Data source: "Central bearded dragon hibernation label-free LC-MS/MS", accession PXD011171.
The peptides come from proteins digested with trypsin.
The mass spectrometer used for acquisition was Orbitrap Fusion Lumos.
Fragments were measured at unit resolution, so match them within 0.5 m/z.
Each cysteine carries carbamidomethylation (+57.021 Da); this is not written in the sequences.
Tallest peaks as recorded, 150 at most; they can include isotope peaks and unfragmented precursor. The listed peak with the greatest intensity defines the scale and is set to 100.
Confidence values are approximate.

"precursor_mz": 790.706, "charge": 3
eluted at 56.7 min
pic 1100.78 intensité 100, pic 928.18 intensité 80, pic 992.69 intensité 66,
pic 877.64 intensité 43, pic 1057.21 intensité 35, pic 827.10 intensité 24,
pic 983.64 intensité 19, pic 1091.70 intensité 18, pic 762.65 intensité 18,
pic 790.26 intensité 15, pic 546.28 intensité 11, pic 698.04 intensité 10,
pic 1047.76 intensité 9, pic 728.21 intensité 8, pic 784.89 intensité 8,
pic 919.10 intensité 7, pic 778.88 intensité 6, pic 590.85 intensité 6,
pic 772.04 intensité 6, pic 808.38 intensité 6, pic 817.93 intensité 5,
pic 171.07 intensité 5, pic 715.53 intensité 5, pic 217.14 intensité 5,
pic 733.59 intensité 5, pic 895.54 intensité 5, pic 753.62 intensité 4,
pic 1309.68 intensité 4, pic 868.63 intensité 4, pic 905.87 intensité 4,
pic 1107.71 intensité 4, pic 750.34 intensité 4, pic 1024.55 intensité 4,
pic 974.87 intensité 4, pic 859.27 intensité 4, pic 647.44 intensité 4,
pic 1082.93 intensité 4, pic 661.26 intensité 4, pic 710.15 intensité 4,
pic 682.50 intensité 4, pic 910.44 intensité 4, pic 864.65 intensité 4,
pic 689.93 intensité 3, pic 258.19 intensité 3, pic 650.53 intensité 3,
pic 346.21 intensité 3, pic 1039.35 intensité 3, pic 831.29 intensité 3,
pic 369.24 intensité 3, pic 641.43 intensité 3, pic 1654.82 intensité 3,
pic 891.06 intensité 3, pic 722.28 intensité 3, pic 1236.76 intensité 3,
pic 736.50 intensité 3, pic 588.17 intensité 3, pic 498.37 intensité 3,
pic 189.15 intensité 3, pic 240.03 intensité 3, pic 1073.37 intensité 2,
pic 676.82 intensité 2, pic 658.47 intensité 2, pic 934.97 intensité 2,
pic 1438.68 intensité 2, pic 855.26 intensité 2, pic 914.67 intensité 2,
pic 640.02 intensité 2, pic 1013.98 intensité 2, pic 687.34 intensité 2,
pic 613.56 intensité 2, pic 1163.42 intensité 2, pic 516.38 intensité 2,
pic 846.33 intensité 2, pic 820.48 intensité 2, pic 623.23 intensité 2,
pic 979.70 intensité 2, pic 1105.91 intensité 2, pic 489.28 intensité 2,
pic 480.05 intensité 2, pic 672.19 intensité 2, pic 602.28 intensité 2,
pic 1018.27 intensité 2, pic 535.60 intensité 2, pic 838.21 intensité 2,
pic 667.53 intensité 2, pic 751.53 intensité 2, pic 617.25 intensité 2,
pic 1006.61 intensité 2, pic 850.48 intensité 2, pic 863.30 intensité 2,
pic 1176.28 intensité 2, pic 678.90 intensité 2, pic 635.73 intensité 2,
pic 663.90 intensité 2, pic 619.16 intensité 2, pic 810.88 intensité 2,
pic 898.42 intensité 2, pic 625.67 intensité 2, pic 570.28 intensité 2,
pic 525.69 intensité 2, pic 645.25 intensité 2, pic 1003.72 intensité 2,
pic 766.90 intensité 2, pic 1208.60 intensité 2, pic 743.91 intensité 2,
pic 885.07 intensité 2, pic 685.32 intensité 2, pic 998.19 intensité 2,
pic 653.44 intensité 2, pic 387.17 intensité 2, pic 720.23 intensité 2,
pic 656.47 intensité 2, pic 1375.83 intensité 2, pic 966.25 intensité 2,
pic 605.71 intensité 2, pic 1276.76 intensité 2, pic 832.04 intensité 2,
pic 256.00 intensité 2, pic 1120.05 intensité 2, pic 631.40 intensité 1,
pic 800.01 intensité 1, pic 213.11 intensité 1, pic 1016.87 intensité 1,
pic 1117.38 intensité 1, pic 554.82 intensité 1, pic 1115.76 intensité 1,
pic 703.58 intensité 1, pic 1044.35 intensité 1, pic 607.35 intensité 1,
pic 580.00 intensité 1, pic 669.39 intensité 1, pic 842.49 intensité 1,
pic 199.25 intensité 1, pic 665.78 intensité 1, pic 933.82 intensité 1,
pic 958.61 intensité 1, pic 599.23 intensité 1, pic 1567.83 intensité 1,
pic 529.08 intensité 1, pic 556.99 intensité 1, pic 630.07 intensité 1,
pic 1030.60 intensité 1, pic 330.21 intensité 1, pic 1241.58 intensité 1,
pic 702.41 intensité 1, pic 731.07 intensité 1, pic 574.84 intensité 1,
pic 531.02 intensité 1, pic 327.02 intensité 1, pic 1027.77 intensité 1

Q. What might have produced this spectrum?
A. GLSEETTEETLRESFDGSVGAR
How sure: secure

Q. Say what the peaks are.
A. [(1100.78, "y20++"), (928.18, "y17++"), (992.69, "y18++"), (877.64, "y16++"), (1057.21, "y19++"), (827.10, "y15++"), (983.64, "y18-H2O++"), (1091.70, "y20-H2O++"), (762.65, "y14++"), (546.28, "y6"), (698.04, "y13++"), (728.21, "y20-H2O+++"), (784.89, "precursor-H2O+++"), (590.85, "y11++"), (808.38, "y8"), (171.07, "b2"), (895.54, "y9"), (1024.55, "y10"), (647.44, "y12++"), (661.26, "y7"), (258.19, "b3"), (369.24, "b4-H2O"), (240.03, "b3-H2O"), (516.38, "b5"), (489.28, "y5")]